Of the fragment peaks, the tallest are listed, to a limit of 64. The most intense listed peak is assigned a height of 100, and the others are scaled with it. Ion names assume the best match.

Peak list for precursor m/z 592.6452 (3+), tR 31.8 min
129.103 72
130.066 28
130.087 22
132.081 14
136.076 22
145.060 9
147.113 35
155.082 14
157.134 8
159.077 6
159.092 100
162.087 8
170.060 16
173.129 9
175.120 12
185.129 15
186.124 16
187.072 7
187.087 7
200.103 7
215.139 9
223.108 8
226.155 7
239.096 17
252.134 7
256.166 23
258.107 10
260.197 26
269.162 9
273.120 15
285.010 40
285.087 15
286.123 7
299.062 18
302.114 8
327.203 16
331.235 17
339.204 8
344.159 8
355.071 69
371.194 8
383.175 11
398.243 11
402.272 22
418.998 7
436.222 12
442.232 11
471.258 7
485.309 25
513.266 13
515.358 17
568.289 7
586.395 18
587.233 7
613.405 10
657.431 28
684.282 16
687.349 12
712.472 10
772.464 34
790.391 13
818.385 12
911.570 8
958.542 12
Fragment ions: 159.092 [immonium W]; 129.103 [y1-H2O]; 147.113 [y1]; 772.464 [y8]; 657.431 [y7]; 260.197 [y2]; 256.166 [internal-AAL]; 130.087 [y1-NH3]; 136.076 [immonium Y]; 402.272 [y4]; 586.395 [y6]; 331.235 [y3]; 515.358 [y5]; 186.124 [b2]; 327.203 [internal-AALA]; 684.282 [internal-PPGMWD]; 790.391 [a8]; 818.385 [b8]; 958.542 [y9]; 436.222 [b4]; 687.349 [b7]; 383.175 [internal-PPGM]; 258.107 [internal-DAA]; 371.194 [internal-DAAL]; 471.258 [y9-NH3^2]; 587.233 [internal-PGMWD]; 252.134 [internal-PPG]; 286.123 [internal-PGM]
Sequence: GKSYPPGMWDAALAALK (99%)
Elemental formula: C82H126N20O22S; Mass error: +3.5 ppm; Cleavages seen: 12 of 16; From protein: Pyruvate, phosphate dikinase (ppdK, A0A0K2GF53); Position in protein: 59-75; Neutral mass: 1774.914 Da

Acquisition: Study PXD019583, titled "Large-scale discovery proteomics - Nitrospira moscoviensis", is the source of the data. Sample species: Nitrospira moscoviensis. Experimental condition: strain: M-1; genome: NZ_CP011801.1; material: cells; medium: NOB mineral salts medium with nitrite; setting: membrane bioreactor, steady state; extract: membrane protein fraction (DDM solubilised). Proteins were proteolysed with trypsin. Mass spectrometer used: Q Exactive.